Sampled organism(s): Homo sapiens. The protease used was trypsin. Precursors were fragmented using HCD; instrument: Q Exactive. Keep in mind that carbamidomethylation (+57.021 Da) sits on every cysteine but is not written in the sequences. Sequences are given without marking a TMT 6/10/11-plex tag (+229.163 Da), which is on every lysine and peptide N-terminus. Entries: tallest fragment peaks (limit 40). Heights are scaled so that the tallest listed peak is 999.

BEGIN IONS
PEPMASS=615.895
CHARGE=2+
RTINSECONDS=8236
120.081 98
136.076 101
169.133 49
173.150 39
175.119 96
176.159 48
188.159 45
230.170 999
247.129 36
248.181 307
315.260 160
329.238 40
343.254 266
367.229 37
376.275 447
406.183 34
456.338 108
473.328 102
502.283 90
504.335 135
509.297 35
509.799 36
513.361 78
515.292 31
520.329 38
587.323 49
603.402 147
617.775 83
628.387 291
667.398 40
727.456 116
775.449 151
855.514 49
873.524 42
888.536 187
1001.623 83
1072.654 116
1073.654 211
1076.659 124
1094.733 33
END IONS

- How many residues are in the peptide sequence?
  A total of 7 residues.

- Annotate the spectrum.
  {"y1 +K": 376.275, "y2 +Q": 504.335, "y3 +V": 603.402, "y5 +GD": 775.449, "y6 +L": 888.536, "b1 +L": 343.254, "b2 +L": 456.338, "b3 +G": 513.361, "b4 +D": 628.387, "b5 +V": 727.456, "b6 +Q": 855.514, "a1": 315.260, "tag ion": 230.170}

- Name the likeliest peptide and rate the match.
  {"LLGDVQK": "secure"}

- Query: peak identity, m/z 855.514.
  Ion: b6. m/z: 855.514. Corresponds to the first 6 residues (LLGDVQ), charge 1+.

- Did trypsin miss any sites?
  The peptide contains none.

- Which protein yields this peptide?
  Sialic acid-binding Ig-like lectin 5 (SIGLEC5, O15389), residues 92 to 98 (not unique: other genes encoding it, 1).

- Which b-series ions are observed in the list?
  b1, b2, b3, b4, b5 and b6.